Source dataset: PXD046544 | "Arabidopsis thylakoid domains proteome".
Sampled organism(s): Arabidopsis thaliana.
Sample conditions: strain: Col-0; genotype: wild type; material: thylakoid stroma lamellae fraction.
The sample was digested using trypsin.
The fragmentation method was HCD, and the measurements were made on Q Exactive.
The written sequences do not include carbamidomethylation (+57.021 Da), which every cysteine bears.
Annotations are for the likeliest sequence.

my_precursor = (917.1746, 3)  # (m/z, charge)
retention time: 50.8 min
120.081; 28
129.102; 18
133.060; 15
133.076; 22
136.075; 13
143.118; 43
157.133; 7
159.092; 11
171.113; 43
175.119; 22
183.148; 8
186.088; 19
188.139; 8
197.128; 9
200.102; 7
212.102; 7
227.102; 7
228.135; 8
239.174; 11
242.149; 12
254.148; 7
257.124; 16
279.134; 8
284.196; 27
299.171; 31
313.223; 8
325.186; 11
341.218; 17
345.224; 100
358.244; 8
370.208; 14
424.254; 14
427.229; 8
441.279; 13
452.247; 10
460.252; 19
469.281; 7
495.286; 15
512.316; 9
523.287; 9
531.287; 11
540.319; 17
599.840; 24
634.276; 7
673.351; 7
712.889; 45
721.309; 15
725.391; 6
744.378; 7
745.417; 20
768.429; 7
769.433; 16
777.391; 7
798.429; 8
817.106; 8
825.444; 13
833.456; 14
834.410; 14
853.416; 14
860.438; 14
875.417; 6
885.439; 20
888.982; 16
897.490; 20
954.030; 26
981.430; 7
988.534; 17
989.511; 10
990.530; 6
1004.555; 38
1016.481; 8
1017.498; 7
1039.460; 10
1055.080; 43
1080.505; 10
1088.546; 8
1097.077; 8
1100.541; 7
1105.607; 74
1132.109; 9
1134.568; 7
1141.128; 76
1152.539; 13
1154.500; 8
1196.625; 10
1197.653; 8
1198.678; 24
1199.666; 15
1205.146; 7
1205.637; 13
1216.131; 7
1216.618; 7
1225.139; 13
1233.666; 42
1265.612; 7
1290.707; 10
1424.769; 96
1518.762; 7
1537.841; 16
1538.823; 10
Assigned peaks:
143.118 → a2
171.113 → b2
175.119 → y1
186.088 → internal GQ
200.102 → internal QA
227.102 → internal PE
242.149 → internal LQ
257.124 → internal QQ
284.196 → b3
299.171 → internal LGQ
313.223 → a4
341.218 → b4
345.224 → y3
370.208 → internal LQQ
441.279 → a5
452.247 → b5-NH3
460.252 → y4
469.281 → b5
512.316 → a6
523.287 → b6-NH3
531.287 → y5
540.319 → b6
599.840 → y11++
712.889 → y13++
725.391 → b8-NH3
745.417 → y7
769.433 → y14++
825.444 → b9-H2O
833.456 → y15++
860.438 → y8
888.982 → y16-NH3++
897.490 → y16++
954.030 → y17++
988.534 → y9
1004.555 → y18++
1055.080 → y19++
1097.077 → y20-NH3++
1105.607 → y20++
1132.109 → y21-H2O++
1141.128 → y21++
1196.625 → y22-NH3++
1198.678 → y11
1205.146 → y22++
1205.637 → y22++ 13C
1225.139 → y23-NH3++
1233.666 → y23++
1424.769 → y13
1537.841 → y14
Assignment: GLLGQATTTLQQLPEPIKDTLAN[Deamidated]GLR
How sure: secure, 99%
Molecular formula: C120H205N33O40 | Calculated mass: 2748.5022 Da | Mass error: -0.1 ppm | Matched intensity: 69% | Bonds covered: 20 of 25 | Measured neutral mass: 2748.502 Da